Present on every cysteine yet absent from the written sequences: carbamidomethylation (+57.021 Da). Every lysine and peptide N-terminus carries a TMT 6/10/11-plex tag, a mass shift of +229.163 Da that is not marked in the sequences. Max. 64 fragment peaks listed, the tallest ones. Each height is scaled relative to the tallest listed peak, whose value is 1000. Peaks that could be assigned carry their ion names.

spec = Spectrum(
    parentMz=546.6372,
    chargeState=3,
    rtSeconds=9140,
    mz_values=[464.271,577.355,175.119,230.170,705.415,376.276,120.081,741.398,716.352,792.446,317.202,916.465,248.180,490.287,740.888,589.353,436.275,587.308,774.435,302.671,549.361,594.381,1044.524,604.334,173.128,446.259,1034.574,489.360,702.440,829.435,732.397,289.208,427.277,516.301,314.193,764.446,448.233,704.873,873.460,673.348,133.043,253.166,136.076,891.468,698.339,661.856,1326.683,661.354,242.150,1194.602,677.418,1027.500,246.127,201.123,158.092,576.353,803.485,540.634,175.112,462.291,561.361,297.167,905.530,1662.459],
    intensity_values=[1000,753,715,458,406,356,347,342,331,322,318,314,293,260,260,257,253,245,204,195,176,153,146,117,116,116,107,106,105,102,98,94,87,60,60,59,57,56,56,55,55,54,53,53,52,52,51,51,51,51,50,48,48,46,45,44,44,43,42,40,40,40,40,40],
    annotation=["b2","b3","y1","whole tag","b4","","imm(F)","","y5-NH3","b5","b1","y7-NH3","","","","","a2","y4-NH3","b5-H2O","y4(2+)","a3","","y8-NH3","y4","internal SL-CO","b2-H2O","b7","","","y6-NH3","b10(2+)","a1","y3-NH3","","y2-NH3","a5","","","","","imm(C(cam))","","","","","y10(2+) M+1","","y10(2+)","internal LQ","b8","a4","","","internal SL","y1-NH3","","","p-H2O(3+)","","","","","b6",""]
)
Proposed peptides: {"SFLQSLECLRR": 0.99}
Modifications: only the fixed ones; Precursor error: -1.5 ppm; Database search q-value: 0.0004; Protein: Uncharacterized protein C11orf96 (C11orf96, Q7Z7L8); Species: Homo sapiens; Order taken from the database: L9-R10

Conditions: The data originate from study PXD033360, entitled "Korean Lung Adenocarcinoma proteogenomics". The sample was prepared from Homo sapiens. Experimental condition: material: lung tissue; clinical group: never-smoker lung adenocarcinoma without EGFR or ALK alteration; extract: tryptic peptides, high-pH reversed-phase fraction, global proteome; fraction: 24. Peptides were produced with trypsin as the protease. Measured on Q Exactive (HCD).